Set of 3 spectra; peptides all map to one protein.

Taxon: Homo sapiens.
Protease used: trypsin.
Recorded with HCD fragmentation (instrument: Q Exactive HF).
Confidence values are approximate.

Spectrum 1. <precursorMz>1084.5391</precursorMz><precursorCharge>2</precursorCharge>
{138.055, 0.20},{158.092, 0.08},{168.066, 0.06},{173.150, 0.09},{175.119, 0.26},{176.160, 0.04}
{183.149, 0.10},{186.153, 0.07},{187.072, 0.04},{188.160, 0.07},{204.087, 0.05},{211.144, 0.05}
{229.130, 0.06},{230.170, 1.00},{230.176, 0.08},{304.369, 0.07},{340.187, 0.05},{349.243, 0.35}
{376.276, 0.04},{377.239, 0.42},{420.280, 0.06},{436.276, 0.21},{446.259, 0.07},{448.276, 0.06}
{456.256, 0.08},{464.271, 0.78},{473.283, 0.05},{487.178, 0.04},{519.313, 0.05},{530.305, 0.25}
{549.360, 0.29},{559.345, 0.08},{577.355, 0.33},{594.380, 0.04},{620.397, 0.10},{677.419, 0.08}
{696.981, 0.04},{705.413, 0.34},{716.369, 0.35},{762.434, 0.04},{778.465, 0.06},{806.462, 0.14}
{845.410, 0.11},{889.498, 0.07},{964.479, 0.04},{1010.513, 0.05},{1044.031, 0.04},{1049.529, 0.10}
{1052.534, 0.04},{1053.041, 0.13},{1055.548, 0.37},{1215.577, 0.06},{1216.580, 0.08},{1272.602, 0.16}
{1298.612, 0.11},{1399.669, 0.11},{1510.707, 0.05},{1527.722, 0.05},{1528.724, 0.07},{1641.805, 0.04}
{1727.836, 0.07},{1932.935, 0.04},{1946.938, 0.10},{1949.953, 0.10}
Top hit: (tmt)-FSIQTM(ox)C(cam)PIEGEGNIAR [99%]
Explained peaks:
* 175.119 = y1
* 473.283 = y4
* 530.305 = y5
* 716.369 = y7
* 845.410 = y8
* 1055.548 = y10
* 1215.577 = y11
* 377.239 = b1
* 464.271 = b2
* 577.355 = b3
* 705.413 = b4
* 806.462 = b5
* 158.092 = y1-17
* 229.130 = y2-17
* 456.256 = y4-17
* 1298.612 = y12-64
* 1399.669 = y13-64
* 1527.722 = y14-64
* 1727.836 = y16-64
* 446.259 = b2-18
* 559.345 = b3-18
* 889.498 = b6-64
* 1049.529 = b7-64
* 349.243 = a1
* 436.276 = a2
* 549.360 = a3
* 677.419 = a4
* 778.465 = a5
* 1052.534 = prec-64^2+
* 183.149 = int(PI-28)
* 187.072 = int(EG)
* 211.144 = int(PI)
* 340.187 = int(PIE)
* 230.170 = whole tag
* 1216.580 = y11 13C
* 1528.724 = y14-64 13C

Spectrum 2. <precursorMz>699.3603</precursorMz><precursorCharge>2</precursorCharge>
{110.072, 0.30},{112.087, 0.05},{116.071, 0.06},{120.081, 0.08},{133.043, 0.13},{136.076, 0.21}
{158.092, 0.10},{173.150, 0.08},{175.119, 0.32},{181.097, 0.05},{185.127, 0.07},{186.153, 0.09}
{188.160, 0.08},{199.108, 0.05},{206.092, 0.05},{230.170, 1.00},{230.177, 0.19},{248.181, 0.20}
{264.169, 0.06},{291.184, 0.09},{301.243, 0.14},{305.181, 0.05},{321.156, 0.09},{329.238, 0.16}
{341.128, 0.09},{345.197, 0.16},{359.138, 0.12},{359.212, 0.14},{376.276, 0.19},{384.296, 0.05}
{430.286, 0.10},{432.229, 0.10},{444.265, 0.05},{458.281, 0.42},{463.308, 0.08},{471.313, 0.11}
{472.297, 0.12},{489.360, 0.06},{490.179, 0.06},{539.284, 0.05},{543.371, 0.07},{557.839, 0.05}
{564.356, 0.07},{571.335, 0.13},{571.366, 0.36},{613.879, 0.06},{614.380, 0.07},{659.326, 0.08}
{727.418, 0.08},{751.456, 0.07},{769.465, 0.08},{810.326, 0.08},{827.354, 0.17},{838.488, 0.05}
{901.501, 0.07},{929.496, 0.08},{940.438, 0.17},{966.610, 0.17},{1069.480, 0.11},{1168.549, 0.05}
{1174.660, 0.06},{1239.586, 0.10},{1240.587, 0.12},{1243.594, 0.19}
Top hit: (tmt)-VELPTC(cam)MYR [99%]
Explained peaks:
* 175.119 = y1
* 827.354 = y6
* 940.438 = y7
* 1069.480 = y8
* 329.238 = b1
* 458.281 = b2
* 571.366 = b3
* 769.465 = b5
* 929.496 = b6
* 158.092 = y1-17
* 321.156 = y2-17
* 810.326 = y6-17
* 751.456 = b5-18
* 301.243 = a1
* 430.286 = a2
* 543.371 = a3
* 901.501 = a6
* 341.128 = int(PTC(cam)-18)
* 359.138 = int(PTC(cam))
* 490.179 = int(PTC(cam)M)
* 112.087 = R-17 immonium
* 133.043 = C(cam) immonium
* 136.076 = Y immonium
* 230.170 = whole tag

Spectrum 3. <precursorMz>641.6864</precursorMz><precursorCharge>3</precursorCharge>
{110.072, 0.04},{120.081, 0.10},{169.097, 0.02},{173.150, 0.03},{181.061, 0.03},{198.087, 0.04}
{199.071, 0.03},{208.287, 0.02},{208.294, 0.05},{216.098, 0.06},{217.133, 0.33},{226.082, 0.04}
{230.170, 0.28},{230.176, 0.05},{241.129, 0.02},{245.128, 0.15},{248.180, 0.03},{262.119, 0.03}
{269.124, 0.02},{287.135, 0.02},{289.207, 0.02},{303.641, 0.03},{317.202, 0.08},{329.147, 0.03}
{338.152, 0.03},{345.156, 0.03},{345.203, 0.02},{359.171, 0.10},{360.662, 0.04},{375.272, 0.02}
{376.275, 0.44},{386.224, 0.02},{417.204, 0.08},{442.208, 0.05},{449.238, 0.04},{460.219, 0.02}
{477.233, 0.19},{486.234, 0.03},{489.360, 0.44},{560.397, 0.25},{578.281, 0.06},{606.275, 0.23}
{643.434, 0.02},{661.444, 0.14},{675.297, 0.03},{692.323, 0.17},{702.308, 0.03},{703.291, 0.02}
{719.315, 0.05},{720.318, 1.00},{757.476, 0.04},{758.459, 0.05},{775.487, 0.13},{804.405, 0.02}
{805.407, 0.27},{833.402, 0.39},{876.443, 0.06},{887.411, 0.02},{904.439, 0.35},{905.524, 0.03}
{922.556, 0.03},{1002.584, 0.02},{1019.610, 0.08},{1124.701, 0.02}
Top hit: (tmt)-SC(cam)ENLAPFNTALK(tmt) [99%]
Explained peaks:
* 376.275 = y1
* 489.360 = y2
* 560.397 = y3
* 661.444 = y4
* 775.487 = y5
* 922.556 = y6
* 1019.610 = y7
* 317.202 = b1
* 477.233 = b2
* 606.275 = b3
* 720.318 = b4
* 833.402 = b5
* 904.439 = b6
* 643.434 = y4-18
* 757.476 = y5-18
* 758.459 = y5-17
* 905.524 = y6-17
* 1002.584 = y7-17
* 702.308 = b4-18
* 703.291 = b4-17
* 887.411 = b6-17
* 289.207 = a1
* 449.238 = a2
* 578.281 = a3
* 692.323 = a4
* 805.407 = a5
* 876.443 = a6
* 169.097 = int(AP)
* 198.087 = int(NT-18)
* 216.098 = int(NT)
* 217.133 = int(PF-28)
* 245.128 = int(PF)
* 262.119 = int(FN)
* 269.124 = int(NTA-18)
* 287.135 = int(NTA)
* 359.171 = int(PFN)
* 460.219 = int(PFNT)
* 120.081 = F immonium
* 230.170 = whole tag

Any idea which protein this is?
Aminoacyl tRNA synthase complex-interacting multifunctional protein 2 (AIMP2, Q13155).

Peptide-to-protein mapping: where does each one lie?
VELPTCMYR (18-26), FSIQTMCPIEGEGNIAR (199-215), SCENLAPFNTALK (305-317).

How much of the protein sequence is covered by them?
39 of 320 residues; coverage 12%.